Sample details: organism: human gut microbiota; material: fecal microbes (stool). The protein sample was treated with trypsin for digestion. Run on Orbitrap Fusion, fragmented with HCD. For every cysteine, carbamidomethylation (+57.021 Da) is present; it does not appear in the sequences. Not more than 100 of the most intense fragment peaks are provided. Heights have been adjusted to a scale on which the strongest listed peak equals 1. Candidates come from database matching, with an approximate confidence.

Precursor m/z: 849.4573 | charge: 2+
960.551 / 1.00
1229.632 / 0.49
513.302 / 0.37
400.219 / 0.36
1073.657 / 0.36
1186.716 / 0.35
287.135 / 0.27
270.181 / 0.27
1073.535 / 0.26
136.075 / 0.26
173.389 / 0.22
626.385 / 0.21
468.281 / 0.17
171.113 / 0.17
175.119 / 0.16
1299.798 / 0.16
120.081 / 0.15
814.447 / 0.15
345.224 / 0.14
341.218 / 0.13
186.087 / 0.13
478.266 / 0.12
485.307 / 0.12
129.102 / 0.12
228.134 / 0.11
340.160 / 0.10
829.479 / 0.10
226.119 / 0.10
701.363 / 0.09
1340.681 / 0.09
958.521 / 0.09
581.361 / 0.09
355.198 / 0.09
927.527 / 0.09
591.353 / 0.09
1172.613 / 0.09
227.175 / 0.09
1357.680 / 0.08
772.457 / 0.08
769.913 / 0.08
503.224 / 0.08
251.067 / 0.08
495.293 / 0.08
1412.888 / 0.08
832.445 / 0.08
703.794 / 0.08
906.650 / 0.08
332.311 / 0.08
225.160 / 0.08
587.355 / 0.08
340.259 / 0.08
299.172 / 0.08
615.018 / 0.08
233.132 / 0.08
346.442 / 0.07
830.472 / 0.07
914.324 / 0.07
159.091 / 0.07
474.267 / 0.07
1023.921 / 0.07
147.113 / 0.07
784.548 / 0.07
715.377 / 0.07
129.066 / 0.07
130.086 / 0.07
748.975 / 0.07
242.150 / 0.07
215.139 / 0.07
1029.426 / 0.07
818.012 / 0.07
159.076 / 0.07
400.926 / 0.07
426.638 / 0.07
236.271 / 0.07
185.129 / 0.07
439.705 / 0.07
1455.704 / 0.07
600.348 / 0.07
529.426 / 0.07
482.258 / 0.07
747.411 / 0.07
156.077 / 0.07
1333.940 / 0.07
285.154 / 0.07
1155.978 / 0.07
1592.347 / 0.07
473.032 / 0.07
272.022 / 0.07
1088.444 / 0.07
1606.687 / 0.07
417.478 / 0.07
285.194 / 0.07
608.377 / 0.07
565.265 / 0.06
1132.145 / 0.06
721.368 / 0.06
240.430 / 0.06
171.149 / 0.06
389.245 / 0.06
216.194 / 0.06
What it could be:
#1 IGVAQGVDEEIIEGLR (prob. 0.99)
Modified residues: none
Chemical formula: C73H124N20O26
Share of listed intensity explained: 19%
Matched peaks: 175.119 is y(1) | 345.224 is y(3) | 474.267 is y(4) | 587.355 is y(5) | 829.479 is y(7) | 958.521 is y(8) | 1073.535 is y(9) | 1172.613 is y(10) | 1229.632 is y(11) | 1357.680 is y(12) | 171.113 is b(2) | 270.181 is b(3) | 341.218 is b(4) | 1340.681 is y(12)-NH3